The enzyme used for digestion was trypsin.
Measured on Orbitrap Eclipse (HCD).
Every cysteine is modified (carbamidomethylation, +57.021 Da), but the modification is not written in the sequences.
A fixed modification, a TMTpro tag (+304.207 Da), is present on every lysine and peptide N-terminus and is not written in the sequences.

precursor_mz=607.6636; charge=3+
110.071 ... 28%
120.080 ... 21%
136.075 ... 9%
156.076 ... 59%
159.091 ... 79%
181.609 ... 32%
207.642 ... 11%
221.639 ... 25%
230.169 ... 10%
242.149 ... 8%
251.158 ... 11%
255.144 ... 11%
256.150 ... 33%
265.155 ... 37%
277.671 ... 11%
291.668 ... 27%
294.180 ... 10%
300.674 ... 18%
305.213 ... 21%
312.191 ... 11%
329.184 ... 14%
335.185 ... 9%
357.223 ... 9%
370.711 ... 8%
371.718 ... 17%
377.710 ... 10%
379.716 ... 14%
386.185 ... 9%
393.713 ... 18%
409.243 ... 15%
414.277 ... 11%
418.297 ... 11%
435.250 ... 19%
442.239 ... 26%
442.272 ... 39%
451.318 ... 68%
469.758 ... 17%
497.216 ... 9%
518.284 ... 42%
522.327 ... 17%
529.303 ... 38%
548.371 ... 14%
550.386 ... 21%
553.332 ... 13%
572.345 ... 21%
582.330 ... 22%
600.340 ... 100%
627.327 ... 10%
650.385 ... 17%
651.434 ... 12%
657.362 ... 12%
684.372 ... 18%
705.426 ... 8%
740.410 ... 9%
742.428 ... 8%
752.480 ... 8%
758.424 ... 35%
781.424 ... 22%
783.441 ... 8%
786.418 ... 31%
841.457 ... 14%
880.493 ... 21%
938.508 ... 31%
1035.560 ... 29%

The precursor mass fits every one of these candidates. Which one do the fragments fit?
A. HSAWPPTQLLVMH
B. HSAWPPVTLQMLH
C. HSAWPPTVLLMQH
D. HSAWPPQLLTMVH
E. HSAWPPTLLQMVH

Selected: E, HSAWPPTLLQMVH. Tally of matched b and y ions: 18 for A, 15 for B, 17 for C, 17 for D and 20 for E.

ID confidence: near certain
Matched peaks: 110.071 -> Imm-H; 156.076 -> y1; 159.091 -> Imm-W; 221.639 -> b1++; 242.149 -> int(LQ); 255.144 -> y2; 256.150 -> b2-H2O++; 265.155 -> b2++; 291.668 -> b3-H2O++; 294.180 -> int(PTL-H2O); 300.674 -> b3++; 305.213 -> cleaved tag; 312.191 -> int(PTL); 370.711 -> y6++; 386.185 -> y3; 393.713 -> b4++; 409.243 -> int(PPTL); 414.277 -> a1; 442.239 -> b5++; 442.272 -> b1; 469.758 -> y8++; 497.216 -> y4-NH3; 518.284 -> y9++; 522.327 -> int(PPTLL); 529.303 -> b2; 553.332 -> int(PTLLQ); 572.345 -> a3; 582.330 -> b3-H2O; 600.340 -> b3; 627.327 -> y5; 650.385 -> int(PPTLLQ); 684.372 -> int(PTLLQM); 740.410 -> y6; 758.424 -> a4; 786.418 -> b4; 841.457 -> y7; 938.508 -> y8; 1035.560 -> y9